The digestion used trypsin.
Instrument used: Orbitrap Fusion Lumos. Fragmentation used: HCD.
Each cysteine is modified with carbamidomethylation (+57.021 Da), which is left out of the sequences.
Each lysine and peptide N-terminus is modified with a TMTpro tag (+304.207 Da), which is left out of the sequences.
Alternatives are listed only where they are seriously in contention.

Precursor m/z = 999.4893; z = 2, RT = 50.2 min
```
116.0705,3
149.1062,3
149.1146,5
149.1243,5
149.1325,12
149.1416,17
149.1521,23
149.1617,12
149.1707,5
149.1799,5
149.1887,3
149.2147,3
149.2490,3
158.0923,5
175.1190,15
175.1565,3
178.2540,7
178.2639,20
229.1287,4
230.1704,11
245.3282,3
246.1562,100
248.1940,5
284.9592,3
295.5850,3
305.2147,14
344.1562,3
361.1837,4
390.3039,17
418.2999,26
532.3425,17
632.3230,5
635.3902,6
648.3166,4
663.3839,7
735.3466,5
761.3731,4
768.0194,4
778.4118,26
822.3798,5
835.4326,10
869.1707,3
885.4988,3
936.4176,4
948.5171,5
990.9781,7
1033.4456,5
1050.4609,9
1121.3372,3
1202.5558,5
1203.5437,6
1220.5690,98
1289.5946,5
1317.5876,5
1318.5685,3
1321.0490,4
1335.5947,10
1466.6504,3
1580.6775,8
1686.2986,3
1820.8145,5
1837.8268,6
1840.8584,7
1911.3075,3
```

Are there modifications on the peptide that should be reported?
Reportable modification: yes; deamidation on N4.

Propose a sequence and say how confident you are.
1) INMN(deam)GINNSSGMVDAR - 0.99

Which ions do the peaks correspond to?
y1-NH3 158.0923; y1 175.1190; y2-NH3 229.1287; y2 246.1562; intact tag 305.2147; y3-NH3 344.1562; y3 361.1837; a1 390.3039; b1 418.2999; b2 532.3425; a3 635.3902; y6 648.3166; b3 663.3839; y7 735.3466; b4 778.4118; y8 822.3798; b5 835.4326; y9 936.4176; b6 948.5171; parent-NH3^2 990.9781; y10-NH3 1033.4456; y10 1050.4609; y12-H2O 1202.5558; y12-NH3 1203.5437; y12 1220.5690; y13-H2O 1317.5876; y13-NH3 1318.5685; y13 1335.5947; y14 1466.6504; y15 1580.6775